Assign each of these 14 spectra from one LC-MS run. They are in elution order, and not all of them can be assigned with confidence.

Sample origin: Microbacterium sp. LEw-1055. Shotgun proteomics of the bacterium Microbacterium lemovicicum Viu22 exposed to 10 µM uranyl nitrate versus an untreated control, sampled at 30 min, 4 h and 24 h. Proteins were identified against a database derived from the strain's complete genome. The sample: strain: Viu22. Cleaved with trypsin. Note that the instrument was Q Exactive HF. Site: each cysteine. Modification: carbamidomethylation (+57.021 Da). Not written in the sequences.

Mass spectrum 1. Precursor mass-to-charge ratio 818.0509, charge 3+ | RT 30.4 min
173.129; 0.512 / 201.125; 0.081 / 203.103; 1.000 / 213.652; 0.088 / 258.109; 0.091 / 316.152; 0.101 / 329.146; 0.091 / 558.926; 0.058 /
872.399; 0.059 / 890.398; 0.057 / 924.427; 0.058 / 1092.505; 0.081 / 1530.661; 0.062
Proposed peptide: TVDAAAATSSTGAQQPAPHSQQGSPS
Assignment confidence: weak
Assignments: 173.129 is a2, 201.125 is b2, 203.103 is y2, 258.109 is internal DAA, 316.152 is b3, 329.146 is y4-H2O, 924.427 is y9, 1092.505 is y11

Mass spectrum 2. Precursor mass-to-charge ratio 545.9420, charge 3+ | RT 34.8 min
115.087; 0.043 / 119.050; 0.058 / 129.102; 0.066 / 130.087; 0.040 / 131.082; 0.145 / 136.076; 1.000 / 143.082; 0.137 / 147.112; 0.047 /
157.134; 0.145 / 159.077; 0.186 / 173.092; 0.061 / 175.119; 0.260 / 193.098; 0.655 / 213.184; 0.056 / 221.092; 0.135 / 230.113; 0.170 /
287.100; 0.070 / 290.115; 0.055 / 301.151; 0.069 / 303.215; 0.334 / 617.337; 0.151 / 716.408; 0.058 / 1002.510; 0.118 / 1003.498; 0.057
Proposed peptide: GYSAAAINGDVAQDKR
Assignment confidence: strong
Molecular formula: C68H110N22O25; Calculated monoisotopic mass: 1634.8012 Da; Precursor mass error: +1.8 ppm
Assignments: 115.087 is internal AA-CO, 131.082 is internal SA-CO, 136.076 is immonium Y, 143.082 is internal AA, 159.077 is internal SA, 175.119 is y1, 193.098 is a2, 221.092 is b2, 230.113 is internal SAA, 287.100 is internal NGD, 290.115 is b3-H2O, 301.151 is internal SAAA, 303.215 is y2, 617.337 is y5, 716.408 is y6

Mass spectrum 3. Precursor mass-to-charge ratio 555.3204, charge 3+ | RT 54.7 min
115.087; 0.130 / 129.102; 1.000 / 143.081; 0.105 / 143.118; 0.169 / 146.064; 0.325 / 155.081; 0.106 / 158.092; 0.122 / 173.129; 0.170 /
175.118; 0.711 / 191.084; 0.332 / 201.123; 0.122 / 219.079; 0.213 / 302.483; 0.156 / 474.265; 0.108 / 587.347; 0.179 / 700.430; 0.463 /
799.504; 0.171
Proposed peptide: KAAGIASEHVLLGLER
Assignment confidence: strong
Molecular formula: C73H126N22O22; Calculated monoisotopic mass: 1662.9417 Da; Precursor mass error: -1.4 ppm
Assignments: 158.092 is y1-NH3, 175.118 is y1, 474.265 is y4, 587.347 is y5, 700.430 is y6, 799.504 is y7

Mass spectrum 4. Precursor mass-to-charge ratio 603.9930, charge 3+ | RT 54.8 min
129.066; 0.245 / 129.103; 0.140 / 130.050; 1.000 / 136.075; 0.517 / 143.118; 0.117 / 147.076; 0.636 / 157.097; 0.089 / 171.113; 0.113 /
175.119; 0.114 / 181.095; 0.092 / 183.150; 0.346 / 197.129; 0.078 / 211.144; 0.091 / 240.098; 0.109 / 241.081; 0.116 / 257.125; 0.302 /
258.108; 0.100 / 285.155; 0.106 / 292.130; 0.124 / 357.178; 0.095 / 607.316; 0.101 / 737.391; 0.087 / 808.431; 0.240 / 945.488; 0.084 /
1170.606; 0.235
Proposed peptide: LGVQIEPQHATYGQIR
Assignment confidence: strong
Molecular formula: C80H128N24O24; Calculated monoisotopic mass: 1808.9533 Da; Precursor mass error: +2.1 ppm
Assignments: 136.075 is immonium Y, 143.118 is a2, 171.113 is b2, 175.119 is y1, 285.155 is internal GVQ, 737.391 is y6, 808.431 is y7, 945.488 is y8, 1170.606 is y10

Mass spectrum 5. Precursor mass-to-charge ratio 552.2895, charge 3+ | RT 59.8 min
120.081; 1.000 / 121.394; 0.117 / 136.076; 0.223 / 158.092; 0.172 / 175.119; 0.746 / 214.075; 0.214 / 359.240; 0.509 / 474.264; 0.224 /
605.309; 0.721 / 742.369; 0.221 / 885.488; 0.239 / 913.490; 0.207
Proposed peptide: IGDRPINFHMDALR
Assignment confidence: strong
Molecular formula: C72H115N23O20S; Calculated monoisotopic mass: 1653.8409 Da; Precursor mass error: +3.5 ppm
Assignments: 120.081 is immonium F, 158.092 is y1-NH3, 175.119 is y1, 359.240 is y3, 474.264 is y4, 605.309 is y5, 742.369 is y6, 885.488 is a8, 913.490 is b8

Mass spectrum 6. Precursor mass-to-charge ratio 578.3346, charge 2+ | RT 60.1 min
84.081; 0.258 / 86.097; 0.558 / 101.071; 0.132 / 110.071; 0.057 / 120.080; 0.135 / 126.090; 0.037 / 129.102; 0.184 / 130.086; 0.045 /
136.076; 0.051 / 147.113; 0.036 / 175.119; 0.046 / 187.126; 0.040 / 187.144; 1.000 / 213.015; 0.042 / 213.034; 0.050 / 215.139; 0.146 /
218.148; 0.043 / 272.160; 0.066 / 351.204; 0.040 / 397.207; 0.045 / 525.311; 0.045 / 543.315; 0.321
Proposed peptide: TIGVLEPGIEK
Assignment confidence: strong
Molecular formula: C52H90N12O17; Calculated monoisotopic mass: 1154.6547 Da; Precursor mass error: -0.0 ppm
Assignments: 84.081 is immonium K-NH3, 86.097 is immonium L/I, 129.102 is y1-H2O, 130.086 is y1-NH3, 147.113 is y1, 187.144 is a2, 215.139 is b2, 272.160 is b3, 397.207 is internal LEPG, 525.311 is y5-H2O, 543.315 is y5

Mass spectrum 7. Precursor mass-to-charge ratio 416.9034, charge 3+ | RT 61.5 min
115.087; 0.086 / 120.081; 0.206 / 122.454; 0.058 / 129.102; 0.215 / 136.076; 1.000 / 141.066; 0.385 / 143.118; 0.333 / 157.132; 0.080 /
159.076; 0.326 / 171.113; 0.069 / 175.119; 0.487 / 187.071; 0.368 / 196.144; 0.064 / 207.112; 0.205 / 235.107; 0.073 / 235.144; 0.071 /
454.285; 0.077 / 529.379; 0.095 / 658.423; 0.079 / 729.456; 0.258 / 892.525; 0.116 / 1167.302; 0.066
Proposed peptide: ADAVYAELLKR
Assignment confidence: very strong
Molecular formula: C56H93N15O17; Calculated monoisotopic mass: 1247.6874 Da; Precursor mass error: +0.8 ppm
Assignments: 136.076 is immonium Y, 143.118 is internal AV-CO, 159.076 is a2, 171.113 is internal AV, 175.119 is y1, 187.071 is b2, 207.112 is internal YA-CO, 235.107 is internal YA, 529.379 is y4, 658.423 is y5, 729.456 is y6, 892.525 is y7

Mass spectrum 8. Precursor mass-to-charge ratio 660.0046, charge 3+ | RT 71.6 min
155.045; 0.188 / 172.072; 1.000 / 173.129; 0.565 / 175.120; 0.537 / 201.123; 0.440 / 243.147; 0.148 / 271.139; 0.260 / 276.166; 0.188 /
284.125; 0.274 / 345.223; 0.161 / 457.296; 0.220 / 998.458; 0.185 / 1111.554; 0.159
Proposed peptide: GNVVTPADILDQHGTDAVR
Assignment confidence: strong
Molecular formula: C83H136N26O30; Calculated monoisotopic mass: 1976.9916 Da; Precursor mass error: +0.2 ppm
Assignments: 155.045 is b2-NH3, 172.072 is b2, 173.129 is internal VT-CO, 175.120 is y1, 201.123 is internal VT, 243.147 is a3, 271.139 is b3, 284.125 is internal PAD, 345.223 is y3, 998.458 is y9, 1111.554 is y10

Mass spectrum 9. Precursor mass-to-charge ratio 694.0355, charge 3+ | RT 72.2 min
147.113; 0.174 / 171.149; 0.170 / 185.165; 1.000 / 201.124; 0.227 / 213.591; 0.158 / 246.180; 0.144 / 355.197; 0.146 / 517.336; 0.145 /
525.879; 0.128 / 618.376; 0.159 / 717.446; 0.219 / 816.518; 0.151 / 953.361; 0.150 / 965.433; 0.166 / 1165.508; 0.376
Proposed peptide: LVGGDHAGEEAEVVVTVTAVK
Assignment confidence: strong
Molecular formula: C90H150N24O32; Calculated monoisotopic mass: 2079.0848 Da; Precursor mass error: -0.1 ppm
Assignments: 147.113 is y1, 185.165 is a2, 201.124 is y4-NH3++, 246.180 is y2, 517.336 is y5, 618.376 is y6, 717.446 is y7, 816.518 is y8, 965.433 is b10, 1165.508 is b12

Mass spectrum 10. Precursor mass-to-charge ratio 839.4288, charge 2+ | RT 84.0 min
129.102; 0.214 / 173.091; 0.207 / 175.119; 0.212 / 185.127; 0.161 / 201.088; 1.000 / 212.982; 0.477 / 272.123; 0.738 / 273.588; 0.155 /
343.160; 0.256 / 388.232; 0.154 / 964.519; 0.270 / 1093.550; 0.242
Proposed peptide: AEAALEEYTAQLAAAR
Assignment confidence: strong
Molecular formula: C72H116N20O26; Calculated monoisotopic mass: 1676.8370 Da; Precursor mass error: +3.6 ppm
Assignments: 173.091 is a2, 175.119 is y1, 185.127 is internal AL, 201.088 is b2, 272.123 is b3, 343.160 is b4, 388.232 is y4, 964.519 is y9, 1093.550 is y10

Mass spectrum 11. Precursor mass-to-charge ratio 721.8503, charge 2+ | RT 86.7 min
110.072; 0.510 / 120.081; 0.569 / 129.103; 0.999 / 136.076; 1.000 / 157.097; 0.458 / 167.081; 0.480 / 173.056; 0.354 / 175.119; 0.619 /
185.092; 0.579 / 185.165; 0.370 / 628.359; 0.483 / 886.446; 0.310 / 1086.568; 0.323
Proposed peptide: DGSPSLEEWPGLR
Assignment confidence: strong
Molecular formula: C63H95N17O22; Calculated monoisotopic mass: 1441.6838 Da; Precursor mass error: +1.6 ppm
Assignments: 173.056 is b2, 175.119 is y1, 628.359 is y5, 886.446 is y7, 1086.568 is y9

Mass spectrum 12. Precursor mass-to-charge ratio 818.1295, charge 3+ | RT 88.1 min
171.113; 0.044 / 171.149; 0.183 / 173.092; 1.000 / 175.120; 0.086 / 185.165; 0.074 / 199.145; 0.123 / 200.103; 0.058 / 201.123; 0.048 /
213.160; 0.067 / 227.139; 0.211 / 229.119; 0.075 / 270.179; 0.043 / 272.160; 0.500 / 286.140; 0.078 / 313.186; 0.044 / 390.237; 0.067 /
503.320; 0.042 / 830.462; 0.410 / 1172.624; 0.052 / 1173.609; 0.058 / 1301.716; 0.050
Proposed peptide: TAVVEGLAQAIVKNEVPETLKDK
Assignment confidence: strong
Molecular formula: C108H186N28O36; Calculated monoisotopic mass: 2451.3585 Da; Precursor mass error: +3.3 ppm
Assignments: 171.113 is internal AV, 171.149 is internal VV-CO, 173.092 is b2, 185.165 is internal IV-CO, 199.145 is internal VV, 200.103 is internal AQ, 201.123 is internal VE-CO, 213.160 is internal IV, 229.119 is internal VE, 270.179 is internal AVV, 272.160 is b3, 286.140 is internal VEG, 313.186 is internal LAQ, 390.237 is y3, 503.320 is y4, 830.462 is y7, 1172.624 is y10

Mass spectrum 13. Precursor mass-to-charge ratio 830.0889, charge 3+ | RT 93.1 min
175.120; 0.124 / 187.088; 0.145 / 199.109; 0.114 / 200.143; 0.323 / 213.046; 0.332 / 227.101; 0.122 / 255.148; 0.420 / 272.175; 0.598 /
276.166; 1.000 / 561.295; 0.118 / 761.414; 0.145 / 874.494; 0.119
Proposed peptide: WLPETAQERM[+15.9949]ENILTVIGDTR
Assignment confidence: strong
Molecular formula: C107H174N30O36S; Calculated monoisotopic mass: 2487.2428 Da; Precursor mass error: +0.8 ppm
Assignments: 175.120 is y1, 199.109 is internal PE-CO, 227.101 is internal PE, 272.175 is a2, 276.166 is y2, 561.295 is y5, 761.414 is y7, 874.494 is y8

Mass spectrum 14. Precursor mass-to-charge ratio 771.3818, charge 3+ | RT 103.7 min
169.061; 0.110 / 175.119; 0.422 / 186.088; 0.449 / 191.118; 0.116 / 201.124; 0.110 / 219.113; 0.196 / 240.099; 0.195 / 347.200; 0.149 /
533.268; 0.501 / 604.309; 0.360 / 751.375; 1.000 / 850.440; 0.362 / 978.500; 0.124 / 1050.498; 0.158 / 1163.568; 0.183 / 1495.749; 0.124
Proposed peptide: FAFNAVDDGLVGQQVFAGEATR
Assignment confidence: strong
Molecular formula: C103H154N28O33; Calculated monoisotopic mass: 2311.1233 Da; Precursor mass error: +0.1 ppm
Assignments: 175.119 is y1, 186.088 is internal NA, 191.118 is a2, 219.113 is b2, 347.200 is y3, 533.268 is y5, 604.309 is y6, 751.375 is y7, 850.440 is y8, 978.500 is y9, 1050.498 is b10, 1163.568 is y11